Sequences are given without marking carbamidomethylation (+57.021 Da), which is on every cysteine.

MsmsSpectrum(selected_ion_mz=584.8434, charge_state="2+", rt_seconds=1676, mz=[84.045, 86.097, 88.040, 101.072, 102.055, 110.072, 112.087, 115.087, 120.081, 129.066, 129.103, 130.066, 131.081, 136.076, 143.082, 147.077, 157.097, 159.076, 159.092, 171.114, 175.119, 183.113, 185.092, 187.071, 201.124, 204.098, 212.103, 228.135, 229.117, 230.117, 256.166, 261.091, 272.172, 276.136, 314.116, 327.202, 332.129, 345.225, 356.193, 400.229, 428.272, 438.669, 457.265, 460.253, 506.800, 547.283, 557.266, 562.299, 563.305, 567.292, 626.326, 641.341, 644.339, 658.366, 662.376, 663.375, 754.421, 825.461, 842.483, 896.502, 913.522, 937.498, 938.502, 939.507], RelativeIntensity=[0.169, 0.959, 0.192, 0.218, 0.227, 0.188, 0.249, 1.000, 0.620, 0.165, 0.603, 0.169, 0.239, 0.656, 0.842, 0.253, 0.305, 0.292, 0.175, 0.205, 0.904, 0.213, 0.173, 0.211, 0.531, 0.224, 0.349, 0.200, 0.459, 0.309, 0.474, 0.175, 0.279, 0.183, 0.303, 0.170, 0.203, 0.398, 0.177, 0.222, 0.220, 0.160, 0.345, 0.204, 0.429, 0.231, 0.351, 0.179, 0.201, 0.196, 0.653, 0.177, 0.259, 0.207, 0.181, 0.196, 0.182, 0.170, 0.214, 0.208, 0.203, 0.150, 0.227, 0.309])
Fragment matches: immonium E-H2O (84.045), immonium L/I (86.097), immonium E (102.055), immonium R-NH3 (112.087), a2 (129.103), b2 (157.097), y1 (175.119), b3 (256.166), y2 (272.172), b4 (327.202), y3 (428.272), y8++ (457.265), y9++ (506.800), y5-NH3 (641.341), y5 (658.366), y6-NH3 (754.421), y7-NH3 (825.461), y7 (842.483), y8-NH3 (896.502), y8 (913.522)
Proposed peptide: GVVAALTERPR
Estimated probability: 0.99
Elemental formula: C50H89N17O15
Calculated monoisotopic mass: 1167.6724 Da
Matched intensity: 34%
Protein: N(4)-bis(aminopropyl)spermidine synthase C-terminal domain-containing protein (FRAAL5006, Q0RFU5)
Stretches of unproven order: G1-V2, A5-L6, T7-E8

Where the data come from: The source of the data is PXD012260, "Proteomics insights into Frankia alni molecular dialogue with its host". Sample species: Frankia alni ACN14a. The sample: strain: ACN14a. The proteins underwent trypsin digestion. Instrument for these spectra: Q Exactive.